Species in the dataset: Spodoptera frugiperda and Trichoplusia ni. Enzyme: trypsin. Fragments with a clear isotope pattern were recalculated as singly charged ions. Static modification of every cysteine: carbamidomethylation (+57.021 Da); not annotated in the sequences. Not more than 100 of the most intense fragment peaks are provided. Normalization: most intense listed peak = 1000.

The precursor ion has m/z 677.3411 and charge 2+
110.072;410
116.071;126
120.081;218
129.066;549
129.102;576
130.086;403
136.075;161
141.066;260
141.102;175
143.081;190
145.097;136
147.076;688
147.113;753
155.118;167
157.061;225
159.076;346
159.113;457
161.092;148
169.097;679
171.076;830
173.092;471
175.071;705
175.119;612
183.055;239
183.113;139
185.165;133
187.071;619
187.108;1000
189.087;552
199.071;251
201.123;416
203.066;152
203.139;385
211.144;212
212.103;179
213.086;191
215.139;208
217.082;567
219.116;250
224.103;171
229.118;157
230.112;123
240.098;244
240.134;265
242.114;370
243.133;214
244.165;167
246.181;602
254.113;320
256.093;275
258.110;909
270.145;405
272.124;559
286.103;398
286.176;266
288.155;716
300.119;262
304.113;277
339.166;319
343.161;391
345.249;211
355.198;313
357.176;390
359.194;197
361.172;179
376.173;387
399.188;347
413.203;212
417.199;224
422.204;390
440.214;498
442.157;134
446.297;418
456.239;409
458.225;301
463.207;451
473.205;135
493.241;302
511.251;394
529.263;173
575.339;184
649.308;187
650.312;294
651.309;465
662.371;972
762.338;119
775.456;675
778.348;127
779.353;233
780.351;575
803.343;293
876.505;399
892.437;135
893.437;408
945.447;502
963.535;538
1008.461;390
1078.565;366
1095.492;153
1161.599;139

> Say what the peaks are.
662.371 -> y6, 258.110 -> b3-H2O, 147.113 -> y1, 175.071 -> b2, 147.076 -> a2, 775.456 -> y7, 246.181 -> y2, 129.102 -> y1-H2O, 963.535 -> y9, 446.297 -> y4, 130.086 -> y1-NH3, 876.505 -> y8, 286.103 -> int(STD-H2O), 1078.565 -> y10, 304.113 -> int(STD), 157.061 -> b2-H2O, 417.199 -> int(DSTL), 345.249 -> y3, 575.339 -> y5, 1161.599 -> y11-H2O

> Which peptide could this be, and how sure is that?
SSTDSTLSETVVK
Assignment confidence: 0.99
Other candidates: none in contention

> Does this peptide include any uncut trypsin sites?
It has none.

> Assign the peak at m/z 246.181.
It is y2 at m/z 246.181: the last 2 residues (VK), charge 1+.